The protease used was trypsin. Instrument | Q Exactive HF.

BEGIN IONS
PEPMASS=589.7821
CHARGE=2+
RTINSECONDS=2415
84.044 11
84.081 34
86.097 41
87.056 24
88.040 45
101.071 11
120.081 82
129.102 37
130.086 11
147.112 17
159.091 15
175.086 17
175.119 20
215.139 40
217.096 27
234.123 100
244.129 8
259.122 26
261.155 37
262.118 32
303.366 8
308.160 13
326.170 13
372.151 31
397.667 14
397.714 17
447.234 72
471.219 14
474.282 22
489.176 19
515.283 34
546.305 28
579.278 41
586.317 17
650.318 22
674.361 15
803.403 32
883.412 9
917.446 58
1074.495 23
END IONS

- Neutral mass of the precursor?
  1177.550 Da, from (m/z − 1.00728) × 2.

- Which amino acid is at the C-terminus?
  Residue: lysine (K).

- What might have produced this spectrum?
  1) NFNEQVWNK 0.99

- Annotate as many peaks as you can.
  147.112 -> y1; 261.155 -> y2; 447.234 -> y3; 546.305 -> y4; 674.361 -> y5; 803.403 -> y6; 917.446 -> y7; 262.118 -> b2; 129.102 -> y1-H2O; 130.086 -> y1-NH3; 244.129 -> y2-NH3; 87.056 -> a1; 234.123 -> a2; 372.151 -> int. NEQ; 471.219 -> int. NEQV; 84.044 -> imm(E-H2O); 84.081 -> imm(K-NH3); 101.071 -> imm(Q); 120.081 -> imm(F); 159.091 -> imm(W)

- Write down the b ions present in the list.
  b2.